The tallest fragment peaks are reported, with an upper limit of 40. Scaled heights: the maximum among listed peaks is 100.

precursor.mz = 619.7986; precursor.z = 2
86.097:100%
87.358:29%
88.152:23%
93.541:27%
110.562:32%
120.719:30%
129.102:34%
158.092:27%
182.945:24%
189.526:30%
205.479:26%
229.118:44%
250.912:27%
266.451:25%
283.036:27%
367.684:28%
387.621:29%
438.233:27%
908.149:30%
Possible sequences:
1) LDESQIDSGFK - low
Observed mass: 1237.583 Da
Labelled peaks:
438.233  y_4
229.118  b_2
129.102  y_1-H2O
86.097  imm(L/I)

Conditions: This one is from Sparus aurata. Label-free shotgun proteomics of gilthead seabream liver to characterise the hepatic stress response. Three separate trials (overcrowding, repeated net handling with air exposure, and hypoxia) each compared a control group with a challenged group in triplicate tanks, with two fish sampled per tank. Sample conditions: material: liver; trial: overcrowding; time: 54 days. The proteins were cleaved with trypsin. Which instrument? Q Exactive.